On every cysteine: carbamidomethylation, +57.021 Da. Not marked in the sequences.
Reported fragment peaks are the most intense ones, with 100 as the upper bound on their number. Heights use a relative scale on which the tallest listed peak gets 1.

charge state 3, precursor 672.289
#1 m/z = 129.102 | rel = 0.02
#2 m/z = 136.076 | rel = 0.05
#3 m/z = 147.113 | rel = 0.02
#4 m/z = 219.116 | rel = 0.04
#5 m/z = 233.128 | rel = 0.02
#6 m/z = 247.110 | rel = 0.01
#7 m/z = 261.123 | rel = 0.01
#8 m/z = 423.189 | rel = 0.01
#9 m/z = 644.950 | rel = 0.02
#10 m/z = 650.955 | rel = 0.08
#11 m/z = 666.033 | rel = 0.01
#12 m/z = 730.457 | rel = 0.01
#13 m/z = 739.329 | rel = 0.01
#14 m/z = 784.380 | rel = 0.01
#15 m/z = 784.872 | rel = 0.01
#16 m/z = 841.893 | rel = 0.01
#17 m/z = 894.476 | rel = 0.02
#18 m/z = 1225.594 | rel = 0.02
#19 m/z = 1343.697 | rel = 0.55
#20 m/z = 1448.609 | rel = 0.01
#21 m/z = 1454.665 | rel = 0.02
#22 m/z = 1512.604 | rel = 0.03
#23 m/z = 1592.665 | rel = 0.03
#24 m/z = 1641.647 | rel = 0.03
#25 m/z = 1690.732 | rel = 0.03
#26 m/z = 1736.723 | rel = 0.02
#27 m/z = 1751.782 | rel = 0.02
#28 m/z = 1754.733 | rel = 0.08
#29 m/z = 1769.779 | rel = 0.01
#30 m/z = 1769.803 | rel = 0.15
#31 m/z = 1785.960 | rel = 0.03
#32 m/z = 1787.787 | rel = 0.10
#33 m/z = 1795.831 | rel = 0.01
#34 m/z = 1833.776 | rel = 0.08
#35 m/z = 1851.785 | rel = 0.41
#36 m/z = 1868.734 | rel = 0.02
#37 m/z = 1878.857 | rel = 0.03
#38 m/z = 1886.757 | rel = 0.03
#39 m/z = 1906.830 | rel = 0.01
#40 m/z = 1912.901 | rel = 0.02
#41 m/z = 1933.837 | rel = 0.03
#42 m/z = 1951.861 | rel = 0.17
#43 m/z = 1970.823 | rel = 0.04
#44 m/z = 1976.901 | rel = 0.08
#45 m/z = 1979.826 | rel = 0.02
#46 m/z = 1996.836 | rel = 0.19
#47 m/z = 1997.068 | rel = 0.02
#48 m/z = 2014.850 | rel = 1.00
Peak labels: y1 +K (147.113), y3 +M(+15.99)E (423.189), y12 (1512.604), y13 +E (1641.647), y14 +I (1754.733), y15 +P (1851.785), b2 +YP (261.123), b12²⁺ (739.329), b13 +D (1592.665), b15 +M(+15.99)E (1868.734), y1-H2O (129.102), y12-CH4SO (1448.609), y14-CH4SO (1690.732), y14-H2O (1736.723), y15-CH4SO (1787.787), y15-H2O (1833.776), a2 (233.128), p-CH4SO³⁺ (650.955), p (2014.850), Y immonium (136.076)
Interpretation: YPIEHGIITNWDDM(+15.99)EK + a calcium ion in place of two protons (+37.947 Da) (site open)
Probability correct: 0.40
Competing matches: something unlisted [0.60]
Measured neutral mass: 2013.845 Da

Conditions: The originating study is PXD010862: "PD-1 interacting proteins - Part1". Organism(s): Mus musculus. The study identifies proteins interacting with the coinhibitory receptor PD-1 in primary mouse CD4+ effector T cells by affinity purification of endogenously Twin-Strep-tagged PD-1 followed by mass spectrometry. Cells from PD-1-OST knock-in mice and from wild-type control mice were left unstimulated or treated with pervanadate for 2, 5 or 15 min, in three independent biological replicates. Short-term expanded CD4+ T cells were lysed in n-dodecyl-β-maltoside buffer. Affinity purification was on Strep-Tactin beads with D-biotin elution, then tryptic digestion. Analysis was on an Orbitrap Fusion Lumos using DDA HCD for the spectral library and SWATH-MS for quantification. Sample conditions: material: CD4+ effector T cells; extract: Strep-Tactin affinity purification of PD-1 complexes. Enzymatic digestion was performed using trypsin. Instrument = Orbitrap Fusion Lumos. The software merged each recognised isotope cluster into one peak at charge 1.